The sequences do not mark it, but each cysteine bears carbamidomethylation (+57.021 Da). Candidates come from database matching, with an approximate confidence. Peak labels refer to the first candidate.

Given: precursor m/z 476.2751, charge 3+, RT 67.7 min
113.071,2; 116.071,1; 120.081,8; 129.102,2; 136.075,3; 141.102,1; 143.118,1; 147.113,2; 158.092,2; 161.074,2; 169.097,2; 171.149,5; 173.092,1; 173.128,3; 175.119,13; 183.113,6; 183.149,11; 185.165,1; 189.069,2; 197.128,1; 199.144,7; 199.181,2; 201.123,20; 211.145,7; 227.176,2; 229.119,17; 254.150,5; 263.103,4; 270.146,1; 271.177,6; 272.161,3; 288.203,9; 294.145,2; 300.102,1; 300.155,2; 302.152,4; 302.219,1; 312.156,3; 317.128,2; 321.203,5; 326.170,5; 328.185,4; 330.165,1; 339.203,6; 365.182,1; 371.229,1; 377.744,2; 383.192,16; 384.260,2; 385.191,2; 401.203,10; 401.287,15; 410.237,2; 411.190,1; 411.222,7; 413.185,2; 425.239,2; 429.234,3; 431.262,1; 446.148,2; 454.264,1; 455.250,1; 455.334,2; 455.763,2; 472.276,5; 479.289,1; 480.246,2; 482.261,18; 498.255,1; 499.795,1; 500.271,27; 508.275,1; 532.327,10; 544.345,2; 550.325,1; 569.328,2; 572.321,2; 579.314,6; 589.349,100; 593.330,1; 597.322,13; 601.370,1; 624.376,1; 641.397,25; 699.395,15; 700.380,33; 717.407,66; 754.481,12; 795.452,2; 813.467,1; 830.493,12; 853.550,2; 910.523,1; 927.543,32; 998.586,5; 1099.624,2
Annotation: y1 = 175.119 | y2 = 288.203 | y3 = 401.287 | y4 = 532.327 | y5 = 589.349 | y6 = 717.407 | y7 = 830.493 | y8 = 927.543 | y9 = 998.586 | y9++ = 499.795 | y10 = 1099.624 | b2 = 229.119 | b3 = 328.185 | b4 = 429.234 | b5 = 500.271 | b6 = 597.322 | y1-NH3 = 158.092 | y2-NH3 = 271.177 | y3-NH3 = 384.260 | y5-NH3 = 572.321 | y6-NH3 = 700.380 | y7-NH3 = 813.467 | y8-NH3 = 910.523 | y8-NH3++ = 455.763 | b4-H2O = 411.222 | b5-H2O = 482.261 | b6-H2O = 579.314 | a2 = 201.123 | a5 = 472.276 | a6 = 569.328 | AP-CO internal = 141.102 | GM-CO internal = 161.074 | AP internal = 169.097 | TA internal = 173.092 | PL-CO internal = 183.149 | GM internal = 189.069 | IL-CO internal = 199.181 | PL internal = 211.145 | IL internal = 227.176 | VTA-H2O internal = 254.150 | TAP internal = 270.146 | VTA internal = 272.161 | GMI internal = 302.152 | EVT-H2O internal = 312.156 | QGM internal = 317.128 | EVT internal = 330.165 | PLQ internal = 339.203 | EVTA internal = 401.203 | APLQ internal = 410.237
Sequence: VEVTAPLQGMILR (prob. 99%)
Mods: none
Calculated monoisotopic mass: 1425.8014 Da
Precursor mass error: +1.5 ppm
Intensity explained: 75%
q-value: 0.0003
Neutral mass: 1425.803 Da

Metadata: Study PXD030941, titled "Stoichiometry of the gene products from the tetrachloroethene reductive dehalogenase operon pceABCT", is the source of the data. For digestion, trypsin was used. The mass spectrometer was Orbitrap Exploris 480.